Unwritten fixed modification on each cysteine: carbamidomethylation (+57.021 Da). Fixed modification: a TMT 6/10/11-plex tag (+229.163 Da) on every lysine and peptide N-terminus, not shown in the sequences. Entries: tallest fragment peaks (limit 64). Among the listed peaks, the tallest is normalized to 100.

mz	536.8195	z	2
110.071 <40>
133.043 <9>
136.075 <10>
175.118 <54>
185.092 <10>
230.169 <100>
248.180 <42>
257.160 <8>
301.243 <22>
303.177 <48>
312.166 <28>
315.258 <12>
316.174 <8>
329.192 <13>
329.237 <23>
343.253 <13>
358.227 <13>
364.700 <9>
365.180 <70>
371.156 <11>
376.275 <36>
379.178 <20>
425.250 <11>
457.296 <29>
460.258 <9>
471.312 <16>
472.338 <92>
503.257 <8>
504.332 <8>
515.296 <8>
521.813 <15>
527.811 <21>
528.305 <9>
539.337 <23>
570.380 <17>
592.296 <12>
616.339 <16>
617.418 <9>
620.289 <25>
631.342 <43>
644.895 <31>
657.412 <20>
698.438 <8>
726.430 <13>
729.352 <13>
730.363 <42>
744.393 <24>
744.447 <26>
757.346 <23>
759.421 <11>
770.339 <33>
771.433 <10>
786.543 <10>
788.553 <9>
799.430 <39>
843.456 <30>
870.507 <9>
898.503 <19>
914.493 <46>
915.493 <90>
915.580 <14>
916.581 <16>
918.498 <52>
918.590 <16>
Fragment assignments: 230.169 whole tag, 175.118 y1, 457.296 b2, 312.166 y3-NH3, 744.447 b5, 744.393 y7, 329.237 b1, 301.243 a1, 527.811 precursor-H2O++, 657.412 b4, 570.380 b3, 616.339 y6, 726.430 b5-H2O, 329.192 y3, 528.305 precursor-NH3++, 503.257 y5
Best candidate: VQLSSPGR
Estimated confidence: near certain, 99%
PTMs: only the fixed ones
Chemical formula: C43[13C]4H82N13[15N]O14
Theoretical neutral mass: 1071.6239 Da
Explained intensity: 27%
Source protein: Glycoside hydrolase family 38 central domain-containing protein (MAN2C1, A0ABI7ZX74)
Precursor neutral mass: 1071.624 Da
Residues the ladder does not order: P6-G7

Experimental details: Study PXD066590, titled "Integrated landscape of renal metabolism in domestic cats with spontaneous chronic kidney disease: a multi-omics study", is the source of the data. The sample originates from Felis catus. The sample: material: kidney cortex. Digestion enzyme: trypsin. Instrument used: Orbitrap Fusion Lumos.